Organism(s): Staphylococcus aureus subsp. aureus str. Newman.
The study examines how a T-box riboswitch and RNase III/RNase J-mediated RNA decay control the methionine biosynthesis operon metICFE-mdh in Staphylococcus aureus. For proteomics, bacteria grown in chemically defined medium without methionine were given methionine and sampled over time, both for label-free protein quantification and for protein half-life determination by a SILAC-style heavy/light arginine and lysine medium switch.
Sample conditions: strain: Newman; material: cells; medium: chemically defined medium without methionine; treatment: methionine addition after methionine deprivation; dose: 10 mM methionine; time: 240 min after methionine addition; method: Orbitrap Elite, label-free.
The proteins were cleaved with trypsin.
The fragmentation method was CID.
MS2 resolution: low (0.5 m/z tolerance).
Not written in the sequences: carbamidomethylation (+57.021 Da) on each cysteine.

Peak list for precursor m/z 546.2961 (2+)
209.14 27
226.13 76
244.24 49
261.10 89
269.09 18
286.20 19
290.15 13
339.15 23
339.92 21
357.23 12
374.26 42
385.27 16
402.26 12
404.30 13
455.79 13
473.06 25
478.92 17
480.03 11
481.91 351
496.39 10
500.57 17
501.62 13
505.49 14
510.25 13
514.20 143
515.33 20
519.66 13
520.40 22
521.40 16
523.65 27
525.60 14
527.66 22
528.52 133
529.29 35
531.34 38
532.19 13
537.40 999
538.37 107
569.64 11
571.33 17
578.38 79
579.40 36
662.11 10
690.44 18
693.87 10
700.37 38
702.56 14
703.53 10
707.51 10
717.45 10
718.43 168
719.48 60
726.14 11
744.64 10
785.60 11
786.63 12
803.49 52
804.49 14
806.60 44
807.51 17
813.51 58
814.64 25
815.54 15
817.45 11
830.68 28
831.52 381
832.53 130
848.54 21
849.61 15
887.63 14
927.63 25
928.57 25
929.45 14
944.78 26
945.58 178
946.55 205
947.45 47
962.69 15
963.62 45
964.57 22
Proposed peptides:
- ERVEGFLNK 0.99
PTMs: none
Elemental formula: C48H78N14O15
Precursor error: +0.5 ppm
Bond coverage: 6 of 8
From protein: Uncharacterized protein (NWMN_1631, A0A0H3KH29)
Protein positions: 84-92
Neutral mass: 1090.578 Da
Order taken from the database: V3-E4, G5-F6
Annotation:
* 244.24 = y2-NH3
* 261.10 = y2 or y4 2+
* 374.26 = y3
* 481.91 = y8 2+
* 514.20 = b4
* 515.33 = b4 isotope
* 537.40 = precursor-H2O 2+
* 578.38 = y5
* 579.40 = y5 isotope
* 700.37 = b6-H2O
* 718.43 = b6
* 719.48 = b6 isotope
* 803.49 = a7
* 806.60 = y7
* 807.51 = y7 isotope
* 813.51 = b7-H2O
* 814.64 = b7-H2O isotope
* 831.52 = b7
* 832.53 = b7 isotope
* 927.63 = b8-H2O
* 945.58 = b8